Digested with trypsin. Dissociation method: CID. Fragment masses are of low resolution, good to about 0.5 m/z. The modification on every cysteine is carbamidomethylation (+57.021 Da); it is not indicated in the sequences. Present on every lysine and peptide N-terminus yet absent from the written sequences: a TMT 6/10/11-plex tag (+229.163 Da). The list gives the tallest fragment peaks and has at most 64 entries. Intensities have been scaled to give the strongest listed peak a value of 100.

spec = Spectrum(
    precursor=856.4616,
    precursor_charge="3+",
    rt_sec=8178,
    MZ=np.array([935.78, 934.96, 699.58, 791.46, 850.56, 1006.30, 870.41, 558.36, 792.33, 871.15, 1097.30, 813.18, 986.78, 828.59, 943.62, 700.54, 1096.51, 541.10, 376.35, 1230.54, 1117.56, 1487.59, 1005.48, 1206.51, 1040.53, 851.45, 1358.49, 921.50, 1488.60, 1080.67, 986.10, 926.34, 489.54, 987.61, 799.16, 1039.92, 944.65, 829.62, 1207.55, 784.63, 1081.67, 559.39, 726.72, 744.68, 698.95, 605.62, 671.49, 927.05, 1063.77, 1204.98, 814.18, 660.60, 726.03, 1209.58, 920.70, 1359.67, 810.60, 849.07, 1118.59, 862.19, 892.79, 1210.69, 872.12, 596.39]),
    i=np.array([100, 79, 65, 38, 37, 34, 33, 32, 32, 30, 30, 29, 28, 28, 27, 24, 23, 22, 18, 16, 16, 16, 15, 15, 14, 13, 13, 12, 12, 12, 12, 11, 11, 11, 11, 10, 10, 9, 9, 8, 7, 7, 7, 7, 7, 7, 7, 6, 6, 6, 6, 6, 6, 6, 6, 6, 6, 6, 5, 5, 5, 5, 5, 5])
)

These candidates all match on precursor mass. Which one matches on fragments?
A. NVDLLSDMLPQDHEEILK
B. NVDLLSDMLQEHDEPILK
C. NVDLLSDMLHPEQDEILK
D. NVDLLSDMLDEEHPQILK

B, which is NVDLLSDMLQEHDEPILK. Matched b and y ion counts: 16 for A, 28 for B, 16 for C and 16 for D.

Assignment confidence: 99%
Interpreted peaks:
376.35  y1
489.54  y2
541.10  y7^2
558.36  b3
559.39  b3 iso1
605.62  y8^2
660.60  y9-H2O^2
671.49  b4
699.58  y4
700.54  y4 iso1
726.03  y10^2
744.68  b11^2
784.63  b5
791.46  y11^2
810.60  y5-H2O
813.18  b12^2
828.59  y5
829.62  y5 iso1
849.07  y12^2
850.56  prec-H2O^3
870.41  b13^2
892.79  y13^2
934.96  b14^2
943.62  y6
944.65  y6 iso1
1005.48  y15^2
1039.92  b16^2
1080.67  y7
1081.67  y7 iso1
1096.51  b17^2
1117.56  b8
1118.59  b8 iso1
1209.58  y8
1210.69  y8 iso1